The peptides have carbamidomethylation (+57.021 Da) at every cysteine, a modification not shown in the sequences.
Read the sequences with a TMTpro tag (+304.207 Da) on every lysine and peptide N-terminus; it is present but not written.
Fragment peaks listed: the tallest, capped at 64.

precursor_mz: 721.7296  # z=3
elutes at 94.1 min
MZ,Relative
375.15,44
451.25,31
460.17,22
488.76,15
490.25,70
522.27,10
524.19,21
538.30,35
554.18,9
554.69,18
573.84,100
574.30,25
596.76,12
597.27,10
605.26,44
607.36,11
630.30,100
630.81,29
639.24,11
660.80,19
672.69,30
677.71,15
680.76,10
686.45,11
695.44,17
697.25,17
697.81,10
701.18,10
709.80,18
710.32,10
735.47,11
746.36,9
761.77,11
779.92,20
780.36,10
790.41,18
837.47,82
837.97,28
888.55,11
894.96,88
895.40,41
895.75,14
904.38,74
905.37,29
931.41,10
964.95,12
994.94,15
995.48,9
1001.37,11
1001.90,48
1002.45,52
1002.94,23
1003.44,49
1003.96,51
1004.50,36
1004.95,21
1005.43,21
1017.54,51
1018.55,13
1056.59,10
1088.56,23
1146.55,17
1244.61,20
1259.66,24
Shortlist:
- RLSEEGVAIWLDDLSR (99%)
Precursor mass error: +0.6 ppm
Share of listed intensity explained: 52%
Source protein: Transaldolase (tal, A0A291Q5R4)
Taxon: Streptomyces formicae
Peak labels: 375.15 (y3), 460.17 (b5++), 488.76 (b6++), 490.25 (y4), 538.30 (b7++), 573.84 (b8++), 605.26 (y5), 630.30 (b9++), 779.92 (b11++), 790.41 (b4), 837.47 (b12++), 894.96 (b13++), 904.38 (y7), 905.37 (y7 M+1), 994.94 (b15++), 1017.54 (y8), 1018.55 (y8 M+1), 1088.56 (y9), 1146.55 (b8), 1244.61 (y11), 1259.66 (b9)

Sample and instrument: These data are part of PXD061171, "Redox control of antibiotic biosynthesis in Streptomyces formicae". Biological source: Streptomyces formicae. Conditions of this sample: material: whole-cell biomass; medium: SFM agar; time: 5 days growth. The proteins had been digested by trypsin. Measured on Orbitrap Eclipse (CID). Expect fragment mass errors of up to 0.5 m/z.